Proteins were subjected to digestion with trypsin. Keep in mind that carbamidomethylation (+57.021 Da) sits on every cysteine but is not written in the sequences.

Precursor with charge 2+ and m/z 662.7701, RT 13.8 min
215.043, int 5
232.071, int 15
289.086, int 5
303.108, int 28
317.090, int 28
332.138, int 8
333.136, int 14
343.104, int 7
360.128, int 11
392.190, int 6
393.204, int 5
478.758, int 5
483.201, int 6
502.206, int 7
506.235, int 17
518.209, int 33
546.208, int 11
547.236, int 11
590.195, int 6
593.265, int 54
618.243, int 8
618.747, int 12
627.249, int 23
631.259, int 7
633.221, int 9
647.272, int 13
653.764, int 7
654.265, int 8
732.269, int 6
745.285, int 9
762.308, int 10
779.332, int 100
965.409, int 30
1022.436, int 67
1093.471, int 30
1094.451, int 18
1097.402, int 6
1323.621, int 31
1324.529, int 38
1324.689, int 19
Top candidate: ACAGWDASNNMK 0.99
Formula: C53H81N17O19S2 | Calculated mass: 1323.5336 Da | Explained intensity: 75% | Bonds covered: 8 of 11 | Precursor neutral mass: 1323.526 Da | Order not shown by the fragments: D6-A7, N10-K12
Annotation: 779.33 is y7, 1022.44 is y9, 593.27 is y5, 1324.53 is prec, 518.21 is a5, 1093.47 is y10, 965.41 is y8, 303.11 is b3, 627.25 is y11^2, 506.24 is y4, 232.07 is b2, 647.27 is y6-NH3, 618.75 is y11-NH3^2, 546.21 is b5, 360.13 is b4, 547.24 is y10^2, 762.31 is y7-NH3, 332.14 is a4, 654.27 is prec-NH3^2, 618.24 is y11-H2O^2, 653.76 is prec-H2O^2, 732.27 is b7, 392.19 is y3, 483.20 is y8^2